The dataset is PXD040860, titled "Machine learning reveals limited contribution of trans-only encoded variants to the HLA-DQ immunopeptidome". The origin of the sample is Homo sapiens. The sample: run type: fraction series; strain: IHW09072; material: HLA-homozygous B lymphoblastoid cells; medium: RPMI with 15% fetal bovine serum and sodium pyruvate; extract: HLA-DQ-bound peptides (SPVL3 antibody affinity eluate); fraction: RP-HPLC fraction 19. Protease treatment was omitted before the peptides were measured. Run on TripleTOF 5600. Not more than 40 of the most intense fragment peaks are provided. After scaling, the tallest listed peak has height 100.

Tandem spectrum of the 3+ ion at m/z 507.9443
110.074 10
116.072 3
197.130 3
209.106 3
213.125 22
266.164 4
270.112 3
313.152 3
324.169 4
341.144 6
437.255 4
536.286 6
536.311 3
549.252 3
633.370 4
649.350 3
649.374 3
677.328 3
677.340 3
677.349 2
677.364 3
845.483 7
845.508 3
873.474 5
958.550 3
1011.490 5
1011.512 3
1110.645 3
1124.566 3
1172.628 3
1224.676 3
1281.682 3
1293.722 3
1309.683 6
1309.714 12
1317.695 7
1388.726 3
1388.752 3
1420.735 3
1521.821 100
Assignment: [Gln->pyro-Glu]-QSAAAHKPVISVHPP
How sure: 99%
Chemical formula: C69H108N20O19 | Precursor mass error: +0.7 ppm | Protein's organism: Homo sapiens
Interpreted peaks:
m/z 116.07: y(1) +P
m/z 213.13: y(2) +P
m/z 536.29: y(5) +SVH
m/z 649.37: y(6) +I
m/z 845.48: y(8) +PV
m/z 1110.65: y(10) +HK
m/z 270.11: b(3) +[Gln->pyro-Glu]-QSA
m/z 341.14: b(4) +A
m/z 549.25: b(6) +AH
m/z 677.34: b(7) +K
m/z 873.47: b(9) +PV
m/z 1172.63: b(12) +ISV
m/z 1309.71: b(13) +H
m/z 1388.75: b(14)-18
m/z 313.15: a(4)
m/z 649.35: a(7)
m/z 1521.82: precursor
m/z 324.17: SVH internal
m/z 437.26: ISVH internal
m/z 633.37: PVISVH internal
m/z 110.07: immonium H